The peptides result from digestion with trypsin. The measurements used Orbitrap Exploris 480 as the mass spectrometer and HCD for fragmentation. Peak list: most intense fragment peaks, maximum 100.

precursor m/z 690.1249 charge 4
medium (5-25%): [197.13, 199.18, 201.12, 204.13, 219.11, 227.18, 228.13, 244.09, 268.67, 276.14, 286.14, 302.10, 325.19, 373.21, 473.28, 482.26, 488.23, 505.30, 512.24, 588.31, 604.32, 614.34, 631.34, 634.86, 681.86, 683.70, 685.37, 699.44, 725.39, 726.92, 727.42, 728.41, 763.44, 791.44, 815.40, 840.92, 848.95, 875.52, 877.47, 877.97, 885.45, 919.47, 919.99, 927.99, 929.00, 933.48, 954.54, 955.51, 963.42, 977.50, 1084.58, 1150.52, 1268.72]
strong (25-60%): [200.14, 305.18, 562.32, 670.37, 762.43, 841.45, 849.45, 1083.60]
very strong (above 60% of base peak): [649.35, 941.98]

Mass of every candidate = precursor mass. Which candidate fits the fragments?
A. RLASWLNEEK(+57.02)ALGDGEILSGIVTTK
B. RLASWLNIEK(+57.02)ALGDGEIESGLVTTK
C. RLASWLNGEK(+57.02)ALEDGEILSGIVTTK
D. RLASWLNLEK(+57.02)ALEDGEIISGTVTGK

D
b and y ions matched to peaks: 4 for A, 10 for B, 4 for C and 20 for D.

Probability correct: 0.90
Fragment annotation: internal-II-CO 199.18 | internal-LN-CO 200.14 | internal-IS 201.12 | y2 204.13 | internal-II 227.18 | internal-LN 228.13 | internal-EDG 302.10 | y3 305.18 | y8-NH3^2 373.21 | y5 505.30 | y6 562.32 | b5 614.34 | y7-H2O 631.34 | b10^2 634.86 | y7 649.35 | b11^2 670.37 | b12^2 726.92 | b6 727.42 | y8 762.43 | b13^2 791.44 | b7 841.45 | b14^2 848.95 | b14^2 iso1 849.45 | y9 875.52 | b15^2 877.47 | b15^2 iso1 877.97 | b16-NH3^2 933.48 | b16^2 941.98 | b8 954.54 | b9 1083.60 | b10 1268.72